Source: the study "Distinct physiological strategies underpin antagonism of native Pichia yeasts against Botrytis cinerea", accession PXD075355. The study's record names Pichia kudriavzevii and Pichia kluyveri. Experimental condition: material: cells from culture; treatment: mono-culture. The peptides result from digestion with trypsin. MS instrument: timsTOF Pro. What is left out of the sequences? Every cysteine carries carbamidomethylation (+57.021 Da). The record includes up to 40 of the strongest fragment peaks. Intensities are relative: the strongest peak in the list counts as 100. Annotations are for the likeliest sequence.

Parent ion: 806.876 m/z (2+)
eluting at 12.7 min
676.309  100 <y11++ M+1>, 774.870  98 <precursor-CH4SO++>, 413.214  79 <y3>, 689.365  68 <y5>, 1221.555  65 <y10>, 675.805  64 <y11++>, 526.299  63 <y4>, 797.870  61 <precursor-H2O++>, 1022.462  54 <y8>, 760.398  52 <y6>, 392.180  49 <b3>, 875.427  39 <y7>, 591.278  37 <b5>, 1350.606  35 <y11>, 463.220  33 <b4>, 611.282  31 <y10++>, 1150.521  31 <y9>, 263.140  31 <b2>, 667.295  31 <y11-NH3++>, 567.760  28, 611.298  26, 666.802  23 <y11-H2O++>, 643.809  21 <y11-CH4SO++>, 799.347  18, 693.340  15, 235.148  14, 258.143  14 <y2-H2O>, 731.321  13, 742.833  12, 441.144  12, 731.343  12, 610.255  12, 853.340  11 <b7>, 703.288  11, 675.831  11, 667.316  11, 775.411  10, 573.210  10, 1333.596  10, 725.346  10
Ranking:
#1 YVEAQM[Oxidation]DAYLHEK (prob. 99%)
Modified residues: oxidation on M6 | Theoretical neutral mass: 1611.7239 Da | Cleavages seen: 9 of 12 | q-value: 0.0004 | Measured neutral mass: 1611.737 Da | Order not shown by the fragments: Y1-V2, H11-K13